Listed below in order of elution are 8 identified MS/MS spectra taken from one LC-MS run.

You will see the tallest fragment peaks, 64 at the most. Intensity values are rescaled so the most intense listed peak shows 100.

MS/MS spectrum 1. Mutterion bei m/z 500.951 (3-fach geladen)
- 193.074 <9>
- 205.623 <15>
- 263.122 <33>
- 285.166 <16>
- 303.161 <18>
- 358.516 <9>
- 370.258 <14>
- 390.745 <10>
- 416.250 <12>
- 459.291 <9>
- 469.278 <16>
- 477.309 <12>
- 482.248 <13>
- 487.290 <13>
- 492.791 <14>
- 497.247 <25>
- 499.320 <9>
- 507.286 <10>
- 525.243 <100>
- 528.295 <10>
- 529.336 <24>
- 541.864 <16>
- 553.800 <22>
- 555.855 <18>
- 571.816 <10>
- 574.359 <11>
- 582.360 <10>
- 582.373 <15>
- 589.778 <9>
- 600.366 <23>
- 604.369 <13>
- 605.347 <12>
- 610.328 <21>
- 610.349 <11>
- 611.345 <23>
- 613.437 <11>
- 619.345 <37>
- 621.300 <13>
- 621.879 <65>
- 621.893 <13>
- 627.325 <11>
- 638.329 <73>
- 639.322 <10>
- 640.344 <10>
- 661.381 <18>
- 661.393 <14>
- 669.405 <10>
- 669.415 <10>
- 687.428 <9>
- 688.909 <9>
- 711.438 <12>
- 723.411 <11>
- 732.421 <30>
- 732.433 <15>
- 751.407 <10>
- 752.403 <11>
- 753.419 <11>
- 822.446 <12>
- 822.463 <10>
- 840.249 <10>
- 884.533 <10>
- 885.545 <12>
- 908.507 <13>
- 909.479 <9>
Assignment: EEGARLLASKSLLN (90%)
Peaks accounted for: 574.36 y5, 661.39 y6, 732.42 y7, 621.88 y12++, 528.30 b10++, 571.82 b11++, 525.24 b5-H2O, 263.12 b5-H2O++, 638.33 b6-H2O, 639.32 b6-NH3, 751.41 b7-H2O, 752.40 b7-NH3, 822.45 b8-H2O, 909.48 b9-H2O, 619.35 b12-H2O++, 285.17 internal GAR, 416.25 internal SKSL

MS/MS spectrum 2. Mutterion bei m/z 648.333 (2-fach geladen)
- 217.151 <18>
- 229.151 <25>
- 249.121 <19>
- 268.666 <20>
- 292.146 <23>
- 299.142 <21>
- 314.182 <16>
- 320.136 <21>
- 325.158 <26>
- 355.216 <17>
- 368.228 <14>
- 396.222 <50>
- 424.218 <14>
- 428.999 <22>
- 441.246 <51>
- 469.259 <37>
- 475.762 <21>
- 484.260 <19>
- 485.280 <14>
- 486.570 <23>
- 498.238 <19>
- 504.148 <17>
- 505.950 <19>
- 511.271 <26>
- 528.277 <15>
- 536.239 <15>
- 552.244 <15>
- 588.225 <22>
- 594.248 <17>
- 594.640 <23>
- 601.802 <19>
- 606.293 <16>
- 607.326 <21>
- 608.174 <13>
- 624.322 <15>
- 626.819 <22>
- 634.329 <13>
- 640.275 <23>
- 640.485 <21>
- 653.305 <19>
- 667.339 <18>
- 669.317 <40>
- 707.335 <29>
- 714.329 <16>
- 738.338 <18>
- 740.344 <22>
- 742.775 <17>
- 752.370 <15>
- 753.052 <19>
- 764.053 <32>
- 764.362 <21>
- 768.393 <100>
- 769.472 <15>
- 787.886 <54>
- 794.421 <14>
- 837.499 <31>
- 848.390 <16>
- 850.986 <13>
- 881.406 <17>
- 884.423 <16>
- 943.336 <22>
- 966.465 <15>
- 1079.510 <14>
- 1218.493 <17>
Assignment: GGVQVSPPNENVV (90%)
Peaks accounted for: 217.15 y2, 768.39 y7, 441.25 b5, 528.28 b6, 1079.51 b11, 424.22 b5-NH3, 607.33 b7-H2O

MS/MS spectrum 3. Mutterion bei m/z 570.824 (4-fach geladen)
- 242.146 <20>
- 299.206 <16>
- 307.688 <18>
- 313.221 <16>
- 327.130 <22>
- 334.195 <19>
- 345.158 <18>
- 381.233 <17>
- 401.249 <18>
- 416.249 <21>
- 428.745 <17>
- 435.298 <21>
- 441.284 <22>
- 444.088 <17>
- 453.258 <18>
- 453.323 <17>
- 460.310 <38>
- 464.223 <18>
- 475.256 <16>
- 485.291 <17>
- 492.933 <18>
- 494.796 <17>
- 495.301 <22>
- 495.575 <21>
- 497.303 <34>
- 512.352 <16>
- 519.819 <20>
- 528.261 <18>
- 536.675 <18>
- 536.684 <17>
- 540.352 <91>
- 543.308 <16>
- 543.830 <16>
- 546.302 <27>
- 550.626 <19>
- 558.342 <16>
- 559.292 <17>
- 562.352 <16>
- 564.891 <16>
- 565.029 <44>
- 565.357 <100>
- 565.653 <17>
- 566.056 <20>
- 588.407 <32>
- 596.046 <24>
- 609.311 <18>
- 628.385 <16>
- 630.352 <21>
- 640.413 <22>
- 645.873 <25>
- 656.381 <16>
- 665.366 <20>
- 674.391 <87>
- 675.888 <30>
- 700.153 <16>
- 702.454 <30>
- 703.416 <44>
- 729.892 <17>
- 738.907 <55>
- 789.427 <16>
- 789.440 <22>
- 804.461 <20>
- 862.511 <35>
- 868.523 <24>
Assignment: AKLGAVYTEGGFVEGVNKKLSL (99%)
Peaks accounted for: 460.31 y4, 588.41 y5, 702.45 y6, 543.83 y10++, 645.87 y12++, 674.39 y13++, 738.91 y14++, 492.93 y14+++, 789.43 y15++, 313.22 b3, 441.28 b5, 540.35 b6, 703.42 b7, 804.46 b8, 485.29 y9-H2O++, 729.89 y14-H2O++, 512.35 a6, 299.21 internal KLG

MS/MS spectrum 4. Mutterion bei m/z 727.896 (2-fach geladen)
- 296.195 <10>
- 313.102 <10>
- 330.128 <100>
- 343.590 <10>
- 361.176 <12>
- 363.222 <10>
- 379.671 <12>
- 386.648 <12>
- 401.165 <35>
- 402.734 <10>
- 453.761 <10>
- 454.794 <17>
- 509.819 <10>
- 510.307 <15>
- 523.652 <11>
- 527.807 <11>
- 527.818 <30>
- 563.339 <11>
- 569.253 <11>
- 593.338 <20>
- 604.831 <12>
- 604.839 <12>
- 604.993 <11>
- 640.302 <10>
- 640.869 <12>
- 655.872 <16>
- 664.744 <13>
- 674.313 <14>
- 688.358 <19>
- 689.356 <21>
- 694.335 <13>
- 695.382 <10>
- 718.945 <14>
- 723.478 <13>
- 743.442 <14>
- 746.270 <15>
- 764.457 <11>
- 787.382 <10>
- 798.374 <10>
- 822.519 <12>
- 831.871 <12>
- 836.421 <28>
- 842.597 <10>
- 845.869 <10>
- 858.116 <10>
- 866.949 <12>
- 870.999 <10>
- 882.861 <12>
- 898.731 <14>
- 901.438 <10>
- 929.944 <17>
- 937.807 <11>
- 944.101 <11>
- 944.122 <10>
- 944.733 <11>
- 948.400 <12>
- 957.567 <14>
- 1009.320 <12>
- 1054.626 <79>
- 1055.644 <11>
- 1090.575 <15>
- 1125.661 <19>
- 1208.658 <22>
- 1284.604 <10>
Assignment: AEEAPTLRLINVE (99%)
Peaks accounted for: 361.18 y3, 743.44 y6, 957.57 y8, 1054.63 y9, 527.82 y9++, 1125.66 y10, 563.34 y10++, 330.13 b3, 401.17 b4, 1208.66 b11, 604.84 b11++, 363.22 y6-H2O++, 694.34 b7-H2O

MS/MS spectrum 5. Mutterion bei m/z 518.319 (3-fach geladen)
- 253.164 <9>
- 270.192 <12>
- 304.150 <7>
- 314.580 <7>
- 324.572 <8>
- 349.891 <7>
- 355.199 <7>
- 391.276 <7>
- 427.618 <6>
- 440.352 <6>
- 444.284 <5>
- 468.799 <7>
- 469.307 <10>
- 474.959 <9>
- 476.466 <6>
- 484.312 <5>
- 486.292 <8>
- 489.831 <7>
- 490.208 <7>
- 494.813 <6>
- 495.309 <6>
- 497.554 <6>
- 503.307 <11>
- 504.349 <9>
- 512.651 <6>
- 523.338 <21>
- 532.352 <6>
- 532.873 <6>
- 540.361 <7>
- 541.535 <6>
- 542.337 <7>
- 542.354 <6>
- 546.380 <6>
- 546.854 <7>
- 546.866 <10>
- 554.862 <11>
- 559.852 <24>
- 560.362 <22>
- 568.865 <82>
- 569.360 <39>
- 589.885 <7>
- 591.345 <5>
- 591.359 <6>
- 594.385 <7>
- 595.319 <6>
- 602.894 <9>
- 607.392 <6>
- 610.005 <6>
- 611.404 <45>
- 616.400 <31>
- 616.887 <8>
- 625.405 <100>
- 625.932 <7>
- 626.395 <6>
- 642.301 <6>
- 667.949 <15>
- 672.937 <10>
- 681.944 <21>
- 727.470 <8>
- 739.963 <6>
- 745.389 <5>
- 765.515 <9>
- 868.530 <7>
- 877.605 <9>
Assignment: LRPGVKLTLSALIDG (90%)
Peaks accounted for: 304.15 y3, 270.19 b2, 523.34 b5, 489.83 b9++, 568.87 b11++, 625.41 b12++, 681.94 b13++, 253.16 b2-NH3, 559.85 b11-H2O++, 616.40 b12-H2O++, 616.89 b12-NH3++, 672.94 b13-H2O++, 512.65 parent-NH3+++

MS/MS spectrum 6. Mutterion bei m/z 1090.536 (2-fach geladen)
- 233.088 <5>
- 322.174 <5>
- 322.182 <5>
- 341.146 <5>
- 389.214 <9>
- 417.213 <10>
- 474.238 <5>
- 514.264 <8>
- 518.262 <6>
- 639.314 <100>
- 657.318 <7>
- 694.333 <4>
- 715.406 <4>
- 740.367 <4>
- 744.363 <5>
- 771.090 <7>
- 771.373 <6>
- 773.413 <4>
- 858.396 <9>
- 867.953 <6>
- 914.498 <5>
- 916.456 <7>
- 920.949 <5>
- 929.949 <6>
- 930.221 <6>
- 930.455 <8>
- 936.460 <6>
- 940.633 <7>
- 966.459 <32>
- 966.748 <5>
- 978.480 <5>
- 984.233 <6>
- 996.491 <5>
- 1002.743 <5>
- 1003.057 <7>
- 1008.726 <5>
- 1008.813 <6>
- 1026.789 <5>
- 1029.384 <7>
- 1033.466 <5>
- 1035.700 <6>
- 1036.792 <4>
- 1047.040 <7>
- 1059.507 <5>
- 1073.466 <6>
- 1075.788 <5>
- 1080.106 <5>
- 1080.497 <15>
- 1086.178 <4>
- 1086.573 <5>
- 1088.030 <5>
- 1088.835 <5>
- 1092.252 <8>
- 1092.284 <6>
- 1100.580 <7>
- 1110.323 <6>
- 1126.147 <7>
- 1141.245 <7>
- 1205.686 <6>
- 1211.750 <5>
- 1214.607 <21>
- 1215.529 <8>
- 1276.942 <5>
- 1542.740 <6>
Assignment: [Acetyl]-SKQQPTQFINPETPGYVGF (90%)
Peaks accounted for: 322.17 y3, 639.31 y6, 740.37 y7, 966.46 y9, 1080.50 y10, 514.26 b4, 1100.58 b9, 1214.61 b10, 771.37 b13++, 929.95 b16++, 920.95 b16-H2O++, 341.15 internal NPE, 417.21 internal PGYV, 930.46 b16++ isotope

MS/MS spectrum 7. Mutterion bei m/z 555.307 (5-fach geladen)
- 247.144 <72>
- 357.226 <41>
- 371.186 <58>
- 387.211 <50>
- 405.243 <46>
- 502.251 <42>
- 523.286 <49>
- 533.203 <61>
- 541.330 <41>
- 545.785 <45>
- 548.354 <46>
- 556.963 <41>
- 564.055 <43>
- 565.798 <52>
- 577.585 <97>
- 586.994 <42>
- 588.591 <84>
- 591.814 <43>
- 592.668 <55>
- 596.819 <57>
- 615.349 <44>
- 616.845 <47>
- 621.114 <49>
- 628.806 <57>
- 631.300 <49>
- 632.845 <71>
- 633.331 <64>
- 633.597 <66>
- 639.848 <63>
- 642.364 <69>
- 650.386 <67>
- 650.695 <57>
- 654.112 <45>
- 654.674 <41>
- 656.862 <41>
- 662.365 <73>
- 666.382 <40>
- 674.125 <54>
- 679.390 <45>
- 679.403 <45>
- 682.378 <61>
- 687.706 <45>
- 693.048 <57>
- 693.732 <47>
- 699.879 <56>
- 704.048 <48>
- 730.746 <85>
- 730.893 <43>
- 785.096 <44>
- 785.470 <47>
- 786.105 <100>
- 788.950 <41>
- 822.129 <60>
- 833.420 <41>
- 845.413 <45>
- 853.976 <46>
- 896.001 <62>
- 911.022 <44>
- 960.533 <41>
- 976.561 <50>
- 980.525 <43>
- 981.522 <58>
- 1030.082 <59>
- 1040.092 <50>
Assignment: GAYKYIQELWRKKQSDVMRFLL (90%)
Peaks accounted for: 548.35 y4, 679.39 y5, 980.53 y8, 853.98 y13++, 693.05 y16+++, 730.75 y17+++, 785.10 y18+++, 662.37 y5-NH3, 545.79 y9-H2O++

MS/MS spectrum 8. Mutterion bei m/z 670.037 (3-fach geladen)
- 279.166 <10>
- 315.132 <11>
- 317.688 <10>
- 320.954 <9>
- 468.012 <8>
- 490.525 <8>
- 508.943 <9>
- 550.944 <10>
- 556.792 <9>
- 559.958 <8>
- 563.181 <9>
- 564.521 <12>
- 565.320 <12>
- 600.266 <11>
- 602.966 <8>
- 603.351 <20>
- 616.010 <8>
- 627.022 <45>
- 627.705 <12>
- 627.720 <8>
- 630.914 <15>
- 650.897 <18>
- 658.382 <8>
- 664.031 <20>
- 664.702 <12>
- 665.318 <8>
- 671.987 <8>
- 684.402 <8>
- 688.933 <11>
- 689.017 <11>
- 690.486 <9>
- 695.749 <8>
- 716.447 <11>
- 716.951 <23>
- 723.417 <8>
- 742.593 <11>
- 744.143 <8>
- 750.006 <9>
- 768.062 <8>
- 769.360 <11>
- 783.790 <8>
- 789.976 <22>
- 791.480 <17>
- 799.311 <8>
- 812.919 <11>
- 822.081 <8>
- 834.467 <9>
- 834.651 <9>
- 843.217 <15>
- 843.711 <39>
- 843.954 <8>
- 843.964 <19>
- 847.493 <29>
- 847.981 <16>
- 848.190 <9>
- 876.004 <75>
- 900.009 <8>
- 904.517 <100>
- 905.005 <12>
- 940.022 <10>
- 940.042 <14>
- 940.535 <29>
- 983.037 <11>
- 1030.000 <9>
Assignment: [Acetyl]-SAGGDFGNPLRKFKLVFL (90%)
Peaks accounted for: 279.17 y2, 630.91 y10++, 716.45 y12++, 789.98 y13++, 847.49 y14++, 876.00 y15++, 904.52 y16++, 603.35 y16+++, 940.04 y17++, 627.02 y17+++, 315.13 b4, 664.03 parent-H2O+++

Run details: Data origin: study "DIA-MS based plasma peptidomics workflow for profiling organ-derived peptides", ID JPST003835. The material is from Mus musculus. Endogenous peptide extraction from mouse plasma (6 µL equivalent) and organs (400 µg equivalent); timsTOF HT LC-MS with DDA and DIA acquisition; some liver DDA runs compare precursor charge ranges 1-5 and 2-5. Sample details: material: pancreas; extract: endogenous peptide extract. The samples were not digested with a protease. Mass spectrometer used: timsTOF HT.